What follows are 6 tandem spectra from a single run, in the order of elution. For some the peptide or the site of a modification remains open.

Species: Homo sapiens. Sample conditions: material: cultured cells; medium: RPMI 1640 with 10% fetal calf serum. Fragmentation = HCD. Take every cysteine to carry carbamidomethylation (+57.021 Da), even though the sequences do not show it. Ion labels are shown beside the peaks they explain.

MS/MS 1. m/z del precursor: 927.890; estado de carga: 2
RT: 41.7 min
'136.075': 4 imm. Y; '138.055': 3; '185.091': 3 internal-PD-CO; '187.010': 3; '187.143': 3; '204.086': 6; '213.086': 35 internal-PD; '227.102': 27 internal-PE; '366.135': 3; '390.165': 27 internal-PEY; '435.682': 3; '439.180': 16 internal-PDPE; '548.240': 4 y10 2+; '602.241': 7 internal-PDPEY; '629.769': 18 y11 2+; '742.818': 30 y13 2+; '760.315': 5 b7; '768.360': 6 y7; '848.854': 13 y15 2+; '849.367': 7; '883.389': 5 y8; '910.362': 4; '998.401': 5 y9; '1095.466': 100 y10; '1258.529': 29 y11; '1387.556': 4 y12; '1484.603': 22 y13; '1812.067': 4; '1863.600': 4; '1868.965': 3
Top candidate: GTPDPEYPDDYSQGGTR
Certainty: confident
Chemical formula: C78H111N21O32 | Precursor neutral mass: 1853.765 Da

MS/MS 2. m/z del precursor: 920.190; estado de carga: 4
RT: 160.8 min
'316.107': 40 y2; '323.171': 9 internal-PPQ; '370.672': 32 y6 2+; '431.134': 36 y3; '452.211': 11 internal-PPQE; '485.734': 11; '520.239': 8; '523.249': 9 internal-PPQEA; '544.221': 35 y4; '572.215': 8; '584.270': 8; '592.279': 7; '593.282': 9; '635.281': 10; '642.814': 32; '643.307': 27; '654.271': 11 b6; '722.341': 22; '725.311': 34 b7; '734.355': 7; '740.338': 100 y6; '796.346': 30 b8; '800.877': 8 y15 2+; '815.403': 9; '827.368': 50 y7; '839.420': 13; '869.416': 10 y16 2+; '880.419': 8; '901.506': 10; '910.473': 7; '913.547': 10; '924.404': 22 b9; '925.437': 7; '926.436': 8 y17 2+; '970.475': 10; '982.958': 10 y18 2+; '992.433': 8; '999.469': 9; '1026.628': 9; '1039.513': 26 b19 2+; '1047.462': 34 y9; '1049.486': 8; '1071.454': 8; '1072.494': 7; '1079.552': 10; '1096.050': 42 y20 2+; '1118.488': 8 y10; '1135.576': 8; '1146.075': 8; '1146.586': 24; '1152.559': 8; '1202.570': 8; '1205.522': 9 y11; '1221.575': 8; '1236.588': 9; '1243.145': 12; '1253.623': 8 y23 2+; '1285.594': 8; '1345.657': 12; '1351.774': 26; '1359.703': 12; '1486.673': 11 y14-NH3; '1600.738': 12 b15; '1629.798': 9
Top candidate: SDPPQEAAQFTSQ(deam)VIILNHPGQISAGYSPVIDCH
Certainty: likely
Alternative assignments: SDPPQEAAQFTSQVIILNHPGQISAGYSPVIDCH via the M+1 peak (unlikely)
Protein match: Elongation factor 1-alpha 2 (EEF1A2, Q05639) | Precursor neutral mass: 3676.731 Da

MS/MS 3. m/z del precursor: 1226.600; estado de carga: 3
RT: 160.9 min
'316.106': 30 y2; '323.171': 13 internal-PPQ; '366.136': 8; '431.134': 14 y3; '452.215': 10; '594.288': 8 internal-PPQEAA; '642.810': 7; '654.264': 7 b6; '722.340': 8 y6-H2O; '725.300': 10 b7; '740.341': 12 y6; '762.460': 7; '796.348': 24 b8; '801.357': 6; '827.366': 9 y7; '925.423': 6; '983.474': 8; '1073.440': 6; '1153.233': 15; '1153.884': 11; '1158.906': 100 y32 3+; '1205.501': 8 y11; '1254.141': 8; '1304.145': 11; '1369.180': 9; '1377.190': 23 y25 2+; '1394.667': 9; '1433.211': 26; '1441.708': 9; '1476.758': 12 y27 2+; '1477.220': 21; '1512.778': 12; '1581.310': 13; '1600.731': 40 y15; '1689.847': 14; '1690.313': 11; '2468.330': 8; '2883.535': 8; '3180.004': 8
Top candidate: SDPPQEAAQFTSQVIILNHPGQISAGYSPVIDCH via the M+1 peak
Certainty: possible
Alternative assignments: SDPPQEAAQ(deam)FTSQVIILNHPGQISAGYSPVIDCH (unlikely); SDPPQEAAQFTSQVIILN(deam)HPGQISAGYSPVIDCH (unlikely); SDPPQEAAQFTSQ(deam)VIILNHPGQISAGYSPVIDCH (unlikely)
Protein match: Elongation factor 1-alpha 2 (EEF1A2, Q05639) | Precursor neutral mass: 3676.778 Da (M+1 peak)

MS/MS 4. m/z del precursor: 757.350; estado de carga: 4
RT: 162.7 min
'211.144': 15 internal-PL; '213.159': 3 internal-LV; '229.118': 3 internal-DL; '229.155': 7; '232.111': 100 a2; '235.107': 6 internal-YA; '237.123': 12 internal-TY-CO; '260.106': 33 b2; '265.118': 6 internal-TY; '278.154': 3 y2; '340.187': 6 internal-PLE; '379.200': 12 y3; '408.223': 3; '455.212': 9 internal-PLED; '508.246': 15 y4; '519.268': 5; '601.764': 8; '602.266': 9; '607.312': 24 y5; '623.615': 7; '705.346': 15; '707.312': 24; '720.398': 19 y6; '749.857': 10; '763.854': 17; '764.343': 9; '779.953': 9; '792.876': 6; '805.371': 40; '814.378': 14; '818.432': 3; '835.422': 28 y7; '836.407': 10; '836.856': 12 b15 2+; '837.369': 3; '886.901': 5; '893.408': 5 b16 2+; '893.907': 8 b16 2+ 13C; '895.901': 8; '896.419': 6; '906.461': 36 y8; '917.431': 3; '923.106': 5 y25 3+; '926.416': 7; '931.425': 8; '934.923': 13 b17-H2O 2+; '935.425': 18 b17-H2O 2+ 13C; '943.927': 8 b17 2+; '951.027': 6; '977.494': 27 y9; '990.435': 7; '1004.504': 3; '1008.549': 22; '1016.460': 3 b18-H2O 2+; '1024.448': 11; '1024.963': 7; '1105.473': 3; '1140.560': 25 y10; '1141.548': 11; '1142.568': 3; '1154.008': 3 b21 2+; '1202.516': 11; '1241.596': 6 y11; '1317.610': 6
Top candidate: CVPLEDFGGHHPDPNLTYAADLVETMK
Certainty: probable
Chemical formula: C133H200N34O43S2 | Protein match: Phosphoglucomutase-1 (PGM1, P36871) | Precursor neutral mass: 3025.371 Da

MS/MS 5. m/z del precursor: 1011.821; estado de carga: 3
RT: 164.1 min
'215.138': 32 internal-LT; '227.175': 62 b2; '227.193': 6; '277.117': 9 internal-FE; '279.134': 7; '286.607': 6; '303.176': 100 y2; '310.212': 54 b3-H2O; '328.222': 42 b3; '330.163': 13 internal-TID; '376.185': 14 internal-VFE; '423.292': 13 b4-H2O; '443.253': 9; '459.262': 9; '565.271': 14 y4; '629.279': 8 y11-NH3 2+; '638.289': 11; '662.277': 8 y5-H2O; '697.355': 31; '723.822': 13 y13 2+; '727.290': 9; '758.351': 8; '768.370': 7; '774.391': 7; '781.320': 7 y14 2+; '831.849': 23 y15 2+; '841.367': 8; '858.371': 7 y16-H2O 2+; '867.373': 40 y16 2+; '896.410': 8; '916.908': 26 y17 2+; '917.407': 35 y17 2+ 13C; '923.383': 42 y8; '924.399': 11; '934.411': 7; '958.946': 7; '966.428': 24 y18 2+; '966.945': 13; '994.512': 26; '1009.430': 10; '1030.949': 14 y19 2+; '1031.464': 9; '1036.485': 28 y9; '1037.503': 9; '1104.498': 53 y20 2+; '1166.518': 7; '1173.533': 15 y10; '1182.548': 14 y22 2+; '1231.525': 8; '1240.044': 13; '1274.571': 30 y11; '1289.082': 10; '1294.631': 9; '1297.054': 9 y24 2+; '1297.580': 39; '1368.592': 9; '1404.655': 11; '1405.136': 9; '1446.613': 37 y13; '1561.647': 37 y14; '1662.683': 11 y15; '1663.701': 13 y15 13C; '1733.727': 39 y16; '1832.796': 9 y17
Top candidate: LLTIDNGVFEVVATN(deam)GDTHLGGEDFDQR
Certainty: confident
Chemical formula: C131H201N35O48 | Protein match: Endoplasmic reticulum chaperone BiP (HSPA5, P11021) | Precursor neutral mass: 3032.441 Da

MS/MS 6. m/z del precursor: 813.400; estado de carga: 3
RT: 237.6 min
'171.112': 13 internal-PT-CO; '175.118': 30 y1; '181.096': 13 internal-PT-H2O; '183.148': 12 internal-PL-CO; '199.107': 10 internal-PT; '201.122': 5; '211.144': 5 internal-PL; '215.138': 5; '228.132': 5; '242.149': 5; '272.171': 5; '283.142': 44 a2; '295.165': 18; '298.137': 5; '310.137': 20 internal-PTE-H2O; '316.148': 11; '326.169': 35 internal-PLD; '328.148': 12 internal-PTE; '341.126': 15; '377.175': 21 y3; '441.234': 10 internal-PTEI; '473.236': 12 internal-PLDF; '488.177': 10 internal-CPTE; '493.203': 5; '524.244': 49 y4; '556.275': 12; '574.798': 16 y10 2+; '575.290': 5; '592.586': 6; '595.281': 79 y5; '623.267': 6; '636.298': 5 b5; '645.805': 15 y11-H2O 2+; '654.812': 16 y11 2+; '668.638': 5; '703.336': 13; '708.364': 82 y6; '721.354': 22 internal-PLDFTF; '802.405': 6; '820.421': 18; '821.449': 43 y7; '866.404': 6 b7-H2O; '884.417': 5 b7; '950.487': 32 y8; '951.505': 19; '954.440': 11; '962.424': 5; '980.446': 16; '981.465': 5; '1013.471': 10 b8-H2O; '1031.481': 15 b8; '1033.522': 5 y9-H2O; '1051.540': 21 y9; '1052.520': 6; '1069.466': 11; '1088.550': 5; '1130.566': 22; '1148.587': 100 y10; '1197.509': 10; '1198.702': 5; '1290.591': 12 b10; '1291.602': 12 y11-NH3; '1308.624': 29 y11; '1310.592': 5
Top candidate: FYPLDFTFVCPTEIIAFSN(deam)R
Certainty: confident
Chemical formula: C116H164N24O32S | Protein match: Peroxiredoxin-2 (PRDX2, P32119) | Precursor neutral mass: 2437.178 Da